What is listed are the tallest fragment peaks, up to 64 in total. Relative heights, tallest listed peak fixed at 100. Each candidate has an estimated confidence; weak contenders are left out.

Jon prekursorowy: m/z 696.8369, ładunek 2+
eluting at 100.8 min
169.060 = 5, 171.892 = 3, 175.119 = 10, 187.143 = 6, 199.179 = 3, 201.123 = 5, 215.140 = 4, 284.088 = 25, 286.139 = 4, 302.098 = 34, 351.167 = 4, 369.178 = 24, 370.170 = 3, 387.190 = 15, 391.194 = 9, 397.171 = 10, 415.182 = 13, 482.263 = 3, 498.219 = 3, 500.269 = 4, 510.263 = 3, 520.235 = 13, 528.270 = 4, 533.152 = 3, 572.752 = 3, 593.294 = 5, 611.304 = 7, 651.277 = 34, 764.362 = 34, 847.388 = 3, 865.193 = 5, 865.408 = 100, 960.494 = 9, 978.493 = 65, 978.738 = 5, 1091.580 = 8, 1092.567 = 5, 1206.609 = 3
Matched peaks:
169.060 b2-H2O
175.119 y1
187.143 LT-CO internal
215.140 LT internal
284.088 b3-H2O
286.139 GDI internal
302.098 b3
387.190 a4
391.194 y3
397.171 b4-H2O
415.182 b4
500.269 a5
520.235 y4
528.270 b5
611.304 b6-H2O
651.277 y5
764.362 y6
865.408 y7
978.493 y8
1091.580 y9
1206.609 y10
Interpretation: EGDILTLMESER
Estimated probability: 99%
PTMs: none
Chemical formula: C57H97N15O23S
Calculated mass: 1391.6602 Da
Mass error: -0.7 ppm
Taxon: Ramazzottius varieornatus
Stretches of unproven order: E1-G2, S10-E11

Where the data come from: Organisms in this study: Ramazzottius varieornatus and Hypsibius exemplaris. Storage cells from 100 starved adults per replicate isolated in HBSS, filtered (35 µm), processed with iST kit (lysis, trypsin digestion); nanoLC C18 120 min gradient, Orbitrap Exploris 480 with FAIMS (CV -45/-60), DDA HCD. Experimental condition: material: storage cells; treatment: starved 48 h. Proteins were proteolysed with trypsin. Data were collected with HCD fragmentation on Orbitrap Exploris 480.